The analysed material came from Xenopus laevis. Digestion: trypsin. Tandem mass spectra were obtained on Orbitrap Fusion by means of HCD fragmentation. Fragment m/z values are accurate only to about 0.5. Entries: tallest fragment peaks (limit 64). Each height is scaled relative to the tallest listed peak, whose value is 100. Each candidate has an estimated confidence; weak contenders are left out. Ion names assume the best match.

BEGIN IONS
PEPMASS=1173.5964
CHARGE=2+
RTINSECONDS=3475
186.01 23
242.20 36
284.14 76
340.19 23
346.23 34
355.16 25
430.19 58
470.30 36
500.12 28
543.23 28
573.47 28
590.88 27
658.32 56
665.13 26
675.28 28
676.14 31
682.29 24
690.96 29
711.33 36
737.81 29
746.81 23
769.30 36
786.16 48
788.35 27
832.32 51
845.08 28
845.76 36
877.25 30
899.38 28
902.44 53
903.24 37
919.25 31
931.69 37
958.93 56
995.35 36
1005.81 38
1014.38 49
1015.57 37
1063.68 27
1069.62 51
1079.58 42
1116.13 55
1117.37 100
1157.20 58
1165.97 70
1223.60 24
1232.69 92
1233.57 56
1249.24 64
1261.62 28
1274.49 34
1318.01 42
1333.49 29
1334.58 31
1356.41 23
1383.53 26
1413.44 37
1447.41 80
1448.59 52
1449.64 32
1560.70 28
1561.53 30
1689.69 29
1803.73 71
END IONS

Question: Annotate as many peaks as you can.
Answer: 346.23 -> y(3) | 832.32 -> y(7) | 1117.37 -> y(10) | 1232.69 -> y(11) | 1333.49 -> y(12) | 1447.41 -> y(13) | 1560.70 -> y(14) | 845.08 -> y(15)++ | 1803.73 -> y(16) | 902.44 -> y(16)++ | 958.93 -> y(17)++ | 1079.58 -> y(19)++ | 430.19 -> b(4) | 543.23 -> b(5) | 658.32 -> b(6) | 786.16 -> b(7) | 899.38 -> b(8) | 284.14 -> b(3)-H2O | 769.30 -> b(7)-NH3 | 995.35 -> b(9)-H2O | 1233.57 -> y(11) 13C | 1448.59 -> y(13) 13C | 1561.53 -> y(14) 13C

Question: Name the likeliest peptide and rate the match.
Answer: STLQIDQLNTDLTAERSNAQK
Posterior probability: 99%

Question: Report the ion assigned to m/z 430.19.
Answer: Peak m/z 430.19 -> b(4): the first 4 residues (STLQ), charge 1+.

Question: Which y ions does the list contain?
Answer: y3, y7, y10, y11, y12, y13, y14, y15, y16, y17 and y19.

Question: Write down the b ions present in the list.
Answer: b4, b5, b6, b7 and b8.

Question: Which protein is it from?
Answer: Myosin-9 (myh9.L, O93522), residues 1755 to 1775; the same sequence is also encoded elsewhere (other genes: 1).